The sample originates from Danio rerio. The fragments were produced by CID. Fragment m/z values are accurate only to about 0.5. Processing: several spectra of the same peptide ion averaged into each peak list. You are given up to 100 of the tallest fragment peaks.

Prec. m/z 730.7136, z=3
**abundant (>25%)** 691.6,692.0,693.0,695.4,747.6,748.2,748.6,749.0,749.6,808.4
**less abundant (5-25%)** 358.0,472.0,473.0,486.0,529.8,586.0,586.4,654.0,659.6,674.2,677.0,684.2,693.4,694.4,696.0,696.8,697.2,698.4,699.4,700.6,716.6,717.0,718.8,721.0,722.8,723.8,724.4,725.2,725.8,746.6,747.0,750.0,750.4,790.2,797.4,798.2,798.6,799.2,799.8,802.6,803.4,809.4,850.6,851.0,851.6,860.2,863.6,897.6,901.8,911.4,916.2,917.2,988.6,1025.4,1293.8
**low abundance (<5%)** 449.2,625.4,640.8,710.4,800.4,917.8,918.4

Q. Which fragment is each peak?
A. y3 358.0, y8(2+) 449.2, y5 586.4, y12(2+) 692.0, b6 695.4, b12(2+) 696.8, y6 699.4, y6 isotope 700.6, b13(2+) 746.6, y13(2+) 748.6, y7 798.6, b7 808.4, b7 isotope 809.4, y15(2+) 850.6, b15(2+) 860.2, y8 897.6, b16(2+) 917.2, y17(2+) 988.6, y9 1025.4, b11 1293.8

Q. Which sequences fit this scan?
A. VDFEGFLPM(+15.99)LQVVINNPNK (99%)

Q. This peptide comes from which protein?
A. Myosin, light chain 1, alkali; skeletal, fast (myl1, Q6P0G6), residues 104 to 122.

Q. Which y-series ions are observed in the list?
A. y3, y5, y6, y7, y8, y9, y12, y13, y15 and y17.